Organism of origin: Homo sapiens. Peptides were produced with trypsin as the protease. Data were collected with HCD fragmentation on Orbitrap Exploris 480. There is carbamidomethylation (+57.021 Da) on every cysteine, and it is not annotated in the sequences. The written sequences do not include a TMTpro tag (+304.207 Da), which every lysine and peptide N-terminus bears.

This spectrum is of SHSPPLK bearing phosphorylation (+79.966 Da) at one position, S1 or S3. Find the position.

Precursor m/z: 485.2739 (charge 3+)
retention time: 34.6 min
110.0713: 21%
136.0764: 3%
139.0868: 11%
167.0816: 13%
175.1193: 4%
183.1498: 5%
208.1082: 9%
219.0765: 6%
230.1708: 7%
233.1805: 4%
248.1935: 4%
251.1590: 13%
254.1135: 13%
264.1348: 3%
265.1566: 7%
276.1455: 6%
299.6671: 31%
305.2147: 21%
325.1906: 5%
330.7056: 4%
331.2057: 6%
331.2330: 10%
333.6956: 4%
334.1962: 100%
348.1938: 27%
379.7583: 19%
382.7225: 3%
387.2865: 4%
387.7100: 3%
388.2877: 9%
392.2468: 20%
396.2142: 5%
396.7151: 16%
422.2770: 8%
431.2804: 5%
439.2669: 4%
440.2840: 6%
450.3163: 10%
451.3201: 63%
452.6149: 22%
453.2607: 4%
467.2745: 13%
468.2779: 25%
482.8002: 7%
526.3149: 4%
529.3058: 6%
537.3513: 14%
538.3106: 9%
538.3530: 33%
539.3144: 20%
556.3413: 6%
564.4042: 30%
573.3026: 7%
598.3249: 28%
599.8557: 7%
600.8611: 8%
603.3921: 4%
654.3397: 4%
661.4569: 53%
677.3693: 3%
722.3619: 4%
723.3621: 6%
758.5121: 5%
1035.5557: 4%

The modification is on S3: SHS(+79.97)PPLK. The signal assigned to b2^2+ at 265.1566, b1 at 392.2468 and b2 at 529.3058 is compatible with S3 and not with S1.

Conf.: 0.99
Assignments: y1 = 451.3201, y2 = 564.4042, y3 = 661.4569, y3^2+ = 331.2330, y4 = 758.5121, y4^2+ = 379.7583, b1 = 392.2468, b2 = 529.3058, b2^2+ = 265.1566, y6-H3PO4^2+ = 482.8002, b3-H3PO4 = 598.3249, b3-H3PO4^2+ = 299.6671, b4-H3PO4^2+ = 348.1938, b6-H3PO4^2+ = 453.2607, precursor-H3PO4^3+ = 452.6149, Imm-H = 110.0713, tag ion = 305.2147